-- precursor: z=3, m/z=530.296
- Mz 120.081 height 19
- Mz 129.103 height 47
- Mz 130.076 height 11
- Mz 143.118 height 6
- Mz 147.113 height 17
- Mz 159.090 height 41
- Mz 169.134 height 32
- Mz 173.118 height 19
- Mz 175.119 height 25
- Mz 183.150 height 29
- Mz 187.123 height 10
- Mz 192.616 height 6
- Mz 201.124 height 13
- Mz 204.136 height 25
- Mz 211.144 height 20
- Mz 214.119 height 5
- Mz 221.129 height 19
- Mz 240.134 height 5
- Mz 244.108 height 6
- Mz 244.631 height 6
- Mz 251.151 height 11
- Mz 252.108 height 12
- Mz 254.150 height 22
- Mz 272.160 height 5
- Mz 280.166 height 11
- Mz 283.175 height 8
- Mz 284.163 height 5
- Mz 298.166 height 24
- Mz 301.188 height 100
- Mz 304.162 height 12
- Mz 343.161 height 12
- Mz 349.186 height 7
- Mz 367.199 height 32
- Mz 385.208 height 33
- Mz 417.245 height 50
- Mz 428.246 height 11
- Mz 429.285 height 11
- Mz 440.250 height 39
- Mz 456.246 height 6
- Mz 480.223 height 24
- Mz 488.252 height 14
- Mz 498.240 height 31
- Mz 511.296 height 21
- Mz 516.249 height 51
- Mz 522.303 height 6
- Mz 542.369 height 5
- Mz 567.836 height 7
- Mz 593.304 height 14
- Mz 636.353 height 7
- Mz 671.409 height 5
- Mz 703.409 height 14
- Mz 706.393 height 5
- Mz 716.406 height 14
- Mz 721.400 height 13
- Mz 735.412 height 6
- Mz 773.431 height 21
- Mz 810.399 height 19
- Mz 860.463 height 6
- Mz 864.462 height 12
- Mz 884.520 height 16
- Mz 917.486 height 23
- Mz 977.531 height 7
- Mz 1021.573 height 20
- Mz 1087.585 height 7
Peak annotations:
ion	m/z
y1 +R	175.119
y2 +E	304.162
y3 +I	417.245
y5 +WL	716.406
y6 +G	773.431
y7 +S	860.463
y8 +G	917.486
y10 +GL	1087.585
b2 +VT	201.124
b3-H2O	284.163
b4-H2O	385.208
Imm-W	159.090
Candidates, best first:
#1 VTTTVGLGSGWLIER, probability 99%
Chemical formula: C71H117N19O22
Share of listed intensity explained: 22%
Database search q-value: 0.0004
Protein match: Transcriptional regulator, LysR family (BruAb1_1491, Q57C15)
Residues: 99-113

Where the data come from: Biological source: Brucella abortus. Sample conditions: strain: 104-M; material: cells. Proteolytic enzyme: trypsin. These spectra were measured on Q Exactive.